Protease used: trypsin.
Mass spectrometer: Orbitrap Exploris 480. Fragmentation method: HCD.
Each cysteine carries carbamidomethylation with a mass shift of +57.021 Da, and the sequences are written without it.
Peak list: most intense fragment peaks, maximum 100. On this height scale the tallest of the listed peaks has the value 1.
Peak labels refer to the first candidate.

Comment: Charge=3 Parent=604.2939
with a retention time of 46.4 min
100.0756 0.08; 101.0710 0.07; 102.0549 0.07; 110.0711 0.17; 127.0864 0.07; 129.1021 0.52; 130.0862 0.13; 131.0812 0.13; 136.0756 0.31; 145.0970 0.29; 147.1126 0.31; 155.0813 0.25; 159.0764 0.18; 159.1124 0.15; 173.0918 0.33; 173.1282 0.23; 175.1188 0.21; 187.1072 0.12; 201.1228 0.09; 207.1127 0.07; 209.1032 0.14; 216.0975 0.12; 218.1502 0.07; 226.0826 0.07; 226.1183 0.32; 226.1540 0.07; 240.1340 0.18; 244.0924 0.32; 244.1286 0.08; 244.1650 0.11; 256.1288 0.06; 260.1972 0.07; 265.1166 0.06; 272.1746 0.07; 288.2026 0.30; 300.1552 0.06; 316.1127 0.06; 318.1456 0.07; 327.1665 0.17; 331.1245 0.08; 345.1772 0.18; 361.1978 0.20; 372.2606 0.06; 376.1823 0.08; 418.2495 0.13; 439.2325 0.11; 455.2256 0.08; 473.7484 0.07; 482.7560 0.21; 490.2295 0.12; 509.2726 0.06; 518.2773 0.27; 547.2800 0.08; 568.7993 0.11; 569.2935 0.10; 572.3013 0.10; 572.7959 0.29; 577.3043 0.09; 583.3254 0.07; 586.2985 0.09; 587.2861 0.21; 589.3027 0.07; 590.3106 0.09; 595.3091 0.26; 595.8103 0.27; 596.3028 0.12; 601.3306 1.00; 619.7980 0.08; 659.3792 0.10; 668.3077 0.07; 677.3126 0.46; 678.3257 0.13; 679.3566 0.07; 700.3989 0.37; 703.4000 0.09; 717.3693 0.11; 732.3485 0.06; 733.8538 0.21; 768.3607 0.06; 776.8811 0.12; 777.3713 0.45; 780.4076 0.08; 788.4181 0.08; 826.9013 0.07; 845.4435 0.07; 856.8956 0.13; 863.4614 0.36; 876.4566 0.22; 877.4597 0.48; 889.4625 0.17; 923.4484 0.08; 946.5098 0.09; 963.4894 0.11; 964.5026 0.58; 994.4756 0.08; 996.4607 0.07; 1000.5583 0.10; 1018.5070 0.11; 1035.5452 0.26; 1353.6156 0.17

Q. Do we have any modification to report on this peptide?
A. Negative.

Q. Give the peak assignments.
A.
147.11 y1 +K
244.17 y2 +P
372.26 y3 +K
788.42 y7
889.46 y8 +T
1018.51 y9 +E
619.80 y11^2+ +GY
1353.62 y12 +D
677.31 y12^2+
733.85 y13^2+ +I
777.37 y14^2+ +S
826.90 y15^2+ +V
159.08 b2 +AS
345.18 b4 +VS
129.10 y1-H2O
130.09 y1-NH3
226.15 y2-H2O
668.31 y12-H2O^2+
768.36 y14-H2O^2+
240.13 b3-H2O
327.17 b4-H2O
131.08 a2
102.05 immonium E
136.08 immonium Y

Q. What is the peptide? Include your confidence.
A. ASVSIDGYETETADKPK (prob. 99%)

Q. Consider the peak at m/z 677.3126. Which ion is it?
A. The peak at m/z 677.3126 belongs to y12^2+, i.e. the last 12 residues (DGYETETADKPK), charge 2+.